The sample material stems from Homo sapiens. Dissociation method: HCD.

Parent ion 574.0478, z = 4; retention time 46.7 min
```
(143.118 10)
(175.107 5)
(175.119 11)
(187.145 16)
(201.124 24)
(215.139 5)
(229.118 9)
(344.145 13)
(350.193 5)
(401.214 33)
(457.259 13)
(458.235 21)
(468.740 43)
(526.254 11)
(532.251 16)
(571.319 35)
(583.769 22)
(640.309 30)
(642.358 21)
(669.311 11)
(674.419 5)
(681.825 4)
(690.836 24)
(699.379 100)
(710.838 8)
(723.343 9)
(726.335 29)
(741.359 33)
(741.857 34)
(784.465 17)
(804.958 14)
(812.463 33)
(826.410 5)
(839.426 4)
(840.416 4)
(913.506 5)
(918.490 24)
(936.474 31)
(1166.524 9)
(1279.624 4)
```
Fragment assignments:
175.119	y1 +R
401.214	y3 +PE
532.251	y4 +M
669.311	y5 +H
726.335	y6 +G
839.426	y7 +L
936.474	y8 +P
468.740	y8++
526.254	y9++ +D
1166.524	y10 +D
583.769	y10++
1279.624	y11 +L
640.309	y11++
690.836	y12++ +T
741.359	y13++ +T
826.410	y15++ +GI
458.235	b4
571.319	b5 +L
642.358	b6 +A
699.379	b7 +G
350.193	b7++
812.463	b8 +I
913.506	b9 +T
457.259	b9++
681.825	y12-H2O++
784.465	a8
187.145	int(IT-CO)
201.124	int(LD-CO)
215.139	int(IT)
229.118	int(LD)
344.145	int(LDD)
741.857	y13++ iso1
Top hit: RTAELAGITTLDDPLGHMPER
Estimated probability: 0.99
Mods: none | Calculated monoisotopic mass: 2292.1532 Da | Precursor mass error: +3.9 ppm | Cleavages seen: 16 of 20 | Protein match: Myeloid differentiation primary response protein MyD88 (MYD88, Q99836) | Organism: Homo sapiens | Observed mass: 2292.162 Da | Order taken from the database: R1-E4, P19-E20